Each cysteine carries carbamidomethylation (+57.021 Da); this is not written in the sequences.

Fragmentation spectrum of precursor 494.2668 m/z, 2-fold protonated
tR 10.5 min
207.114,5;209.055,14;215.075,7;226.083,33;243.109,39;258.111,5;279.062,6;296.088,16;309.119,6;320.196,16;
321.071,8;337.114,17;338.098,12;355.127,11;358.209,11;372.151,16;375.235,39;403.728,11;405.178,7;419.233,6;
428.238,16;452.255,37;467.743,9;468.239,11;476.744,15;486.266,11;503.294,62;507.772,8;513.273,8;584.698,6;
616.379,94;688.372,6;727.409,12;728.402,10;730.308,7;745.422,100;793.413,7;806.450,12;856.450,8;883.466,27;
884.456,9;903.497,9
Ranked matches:
- NQELQK(lac)R [90%]
PTMs: lactylation on K6
Chemical formula: C40H70N14O15
Calculated mass: 986.5145 Da
Mass error: +4.6 ppm
Cleavages seen: 4 of 6
Precursor neutral mass: 986.519 Da
Peak labels: {"226.083": "b2-NH3", "243.109": "b2", "355.127": "b3-NH3", "358.209": "y2-NH3", "372.151": "b3", "375.235": "y2", "428.238": "y6-H2O^2+", "486.266": "y3-NH3", "503.294": "y3", "616.379": "y4", "727.409": "y5-H2O", "745.422": "y5", "856.450": "y6-NH3"}

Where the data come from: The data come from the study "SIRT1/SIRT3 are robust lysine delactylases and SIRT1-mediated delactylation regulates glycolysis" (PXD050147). The biological source of the sample is Homo sapiens. The sample: strain: HepG2; material: cells; health: hepatoblastoma; genotype: SIRT1 knockout; extract: lysine lactylation peptide enrichment (pan anti-Kla). Proteins were digested with trypsin. The measurements used Q Exactive HF as the mass spectrometer and HCD for fragmentation.